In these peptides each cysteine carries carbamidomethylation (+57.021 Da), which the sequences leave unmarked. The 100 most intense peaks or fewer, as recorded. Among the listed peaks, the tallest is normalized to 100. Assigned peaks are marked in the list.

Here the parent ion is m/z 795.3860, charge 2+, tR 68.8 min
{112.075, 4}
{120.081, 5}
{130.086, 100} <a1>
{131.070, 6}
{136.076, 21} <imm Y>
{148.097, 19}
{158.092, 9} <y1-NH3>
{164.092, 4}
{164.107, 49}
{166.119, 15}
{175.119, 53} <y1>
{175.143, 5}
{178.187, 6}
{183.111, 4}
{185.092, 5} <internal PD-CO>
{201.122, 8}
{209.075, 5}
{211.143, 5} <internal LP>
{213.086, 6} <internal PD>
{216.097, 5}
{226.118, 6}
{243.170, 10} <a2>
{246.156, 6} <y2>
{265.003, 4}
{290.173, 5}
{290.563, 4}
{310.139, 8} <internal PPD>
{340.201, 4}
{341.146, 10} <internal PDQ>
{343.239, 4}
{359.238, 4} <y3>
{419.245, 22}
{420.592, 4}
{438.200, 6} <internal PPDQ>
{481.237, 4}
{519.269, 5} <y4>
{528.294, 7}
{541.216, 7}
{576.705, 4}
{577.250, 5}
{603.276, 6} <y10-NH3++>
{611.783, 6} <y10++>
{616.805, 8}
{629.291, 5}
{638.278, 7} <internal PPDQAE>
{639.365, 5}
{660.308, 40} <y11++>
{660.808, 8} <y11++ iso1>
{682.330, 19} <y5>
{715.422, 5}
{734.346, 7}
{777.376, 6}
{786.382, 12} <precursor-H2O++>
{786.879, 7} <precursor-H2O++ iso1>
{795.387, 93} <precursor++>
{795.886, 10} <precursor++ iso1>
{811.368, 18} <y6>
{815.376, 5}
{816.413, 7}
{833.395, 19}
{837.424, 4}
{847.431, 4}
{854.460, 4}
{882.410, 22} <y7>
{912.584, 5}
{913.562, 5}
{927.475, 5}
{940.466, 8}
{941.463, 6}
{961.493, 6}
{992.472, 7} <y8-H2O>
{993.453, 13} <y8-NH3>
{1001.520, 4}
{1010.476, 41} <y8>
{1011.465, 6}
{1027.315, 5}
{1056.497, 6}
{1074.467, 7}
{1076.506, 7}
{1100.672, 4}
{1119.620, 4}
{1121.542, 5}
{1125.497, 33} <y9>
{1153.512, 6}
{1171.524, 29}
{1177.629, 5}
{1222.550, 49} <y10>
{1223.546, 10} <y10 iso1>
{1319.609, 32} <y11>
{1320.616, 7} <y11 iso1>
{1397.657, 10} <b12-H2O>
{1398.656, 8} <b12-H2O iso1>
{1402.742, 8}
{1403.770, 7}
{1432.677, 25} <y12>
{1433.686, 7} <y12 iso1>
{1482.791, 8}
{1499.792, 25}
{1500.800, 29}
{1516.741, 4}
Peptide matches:
1. [Dimethyl]-ELPPDQAEYCIAR [90%]
Mods: dimethylation on the N-terminus
Error: +1.2 ppm
Explained intensity: 60%
Bond coverage: 12 of 12
Order not shown by the fragments: none

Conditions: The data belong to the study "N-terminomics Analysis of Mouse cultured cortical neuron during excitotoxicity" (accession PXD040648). The sample derives from Mus musculus. Experimental condition: strain: C57BL/6; material: primary cortical neurons (embryonic, 7 days in vitro); medium: neurobasal medium with B27; extract: N-terminal peptide enrichment (TAILS); fraction: fraction 1. Proteins were digested with trypsin. MS2 spectra: HCD, acquired on LTQ Orbitrap.